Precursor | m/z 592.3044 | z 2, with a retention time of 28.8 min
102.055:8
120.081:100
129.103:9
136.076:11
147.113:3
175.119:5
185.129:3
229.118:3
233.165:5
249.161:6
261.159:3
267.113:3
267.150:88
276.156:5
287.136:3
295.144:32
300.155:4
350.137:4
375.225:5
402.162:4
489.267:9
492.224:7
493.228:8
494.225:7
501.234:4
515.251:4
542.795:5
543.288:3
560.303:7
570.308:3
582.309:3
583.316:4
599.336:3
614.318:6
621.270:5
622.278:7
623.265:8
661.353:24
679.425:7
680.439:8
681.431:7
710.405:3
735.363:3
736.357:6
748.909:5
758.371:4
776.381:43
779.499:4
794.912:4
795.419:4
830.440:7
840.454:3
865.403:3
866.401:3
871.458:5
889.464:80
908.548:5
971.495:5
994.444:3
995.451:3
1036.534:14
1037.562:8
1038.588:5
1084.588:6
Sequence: FFLDTANVEK
Est. probability: 99%
Mods: none
Elemental formula: C55H82N12O17
Bonds covered: 9 of 9
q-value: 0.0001
Precursor neutral mass: 1182.594 Da
Marked peaks: 147.113 [y1], 276.156 [y2], 375.225 [y3], 489.267 [y4], 560.303 [y5], 661.353 [y6], 776.381 [y7], 889.464 [y8], 1036.534 [y9], 295.144 [b2], 129.103 [y1-H2O], 758.371 [y7-H2O], 871.458 [y8-H2O], 267.150 [a2], 229.118 [internal LD], 233.165 [internal FL-CO], 261.159 [internal FL], 287.136 [internal TAN], 402.162 [internal DTAN], 102.055 [imm. E], 120.081 [imm. F]

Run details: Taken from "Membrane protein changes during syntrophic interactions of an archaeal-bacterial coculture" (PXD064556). Species listed for the study: Nitratidesulfovibrio vulgaris str. Hildenborough and Methanococcus maripaludis S2. Digest: trypsin. Acquired on Orbitrap Exploris 480 with HCD.